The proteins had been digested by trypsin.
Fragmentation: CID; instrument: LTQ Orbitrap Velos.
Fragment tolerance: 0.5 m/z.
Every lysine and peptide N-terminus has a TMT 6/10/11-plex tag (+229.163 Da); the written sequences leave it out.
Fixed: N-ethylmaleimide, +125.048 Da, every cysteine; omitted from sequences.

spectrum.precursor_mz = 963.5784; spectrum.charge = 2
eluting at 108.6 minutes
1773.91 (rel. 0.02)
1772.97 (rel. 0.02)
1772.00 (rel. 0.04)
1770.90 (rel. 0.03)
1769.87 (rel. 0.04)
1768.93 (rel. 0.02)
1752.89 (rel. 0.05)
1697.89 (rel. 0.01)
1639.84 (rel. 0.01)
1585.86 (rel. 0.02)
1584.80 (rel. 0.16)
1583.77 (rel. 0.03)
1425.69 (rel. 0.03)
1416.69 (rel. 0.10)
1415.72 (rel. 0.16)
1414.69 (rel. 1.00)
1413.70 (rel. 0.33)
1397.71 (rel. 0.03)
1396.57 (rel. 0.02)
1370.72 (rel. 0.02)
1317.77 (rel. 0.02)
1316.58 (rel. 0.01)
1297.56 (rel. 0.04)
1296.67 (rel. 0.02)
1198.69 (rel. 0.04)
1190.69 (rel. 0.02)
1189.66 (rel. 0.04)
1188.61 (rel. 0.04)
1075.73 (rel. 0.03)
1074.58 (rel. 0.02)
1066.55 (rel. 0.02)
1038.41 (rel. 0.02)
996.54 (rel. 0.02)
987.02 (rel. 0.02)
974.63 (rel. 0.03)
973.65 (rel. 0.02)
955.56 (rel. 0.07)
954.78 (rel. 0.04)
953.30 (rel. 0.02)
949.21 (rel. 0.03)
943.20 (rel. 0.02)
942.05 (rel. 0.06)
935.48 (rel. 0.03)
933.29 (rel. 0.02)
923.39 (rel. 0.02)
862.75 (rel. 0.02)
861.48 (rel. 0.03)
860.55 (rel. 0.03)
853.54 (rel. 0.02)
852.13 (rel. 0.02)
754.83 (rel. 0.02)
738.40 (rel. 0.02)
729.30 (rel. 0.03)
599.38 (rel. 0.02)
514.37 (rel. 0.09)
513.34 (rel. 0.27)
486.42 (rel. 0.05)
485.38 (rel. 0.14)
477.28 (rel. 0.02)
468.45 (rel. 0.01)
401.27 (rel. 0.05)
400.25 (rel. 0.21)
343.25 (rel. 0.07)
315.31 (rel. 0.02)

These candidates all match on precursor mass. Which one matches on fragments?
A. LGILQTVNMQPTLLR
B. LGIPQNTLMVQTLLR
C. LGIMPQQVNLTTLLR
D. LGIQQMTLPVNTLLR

Best fit: B

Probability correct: 99%
Fragment assignments:
401.27 → y3
729.30 → y6
860.55 → y7
1074.58 → y9
1188.61 → y10
1413.70 → y12
1583.77 → y14
343.25 → b1
400.25 → b2
513.34 → b3
738.40 → b5
1296.67 → b10
955.56 → y8-H2O
935.48 → b7-H2O
315.31 → a1
485.38 → a3
954.78 → parent-H2O 2+
514.37 → b3 isotope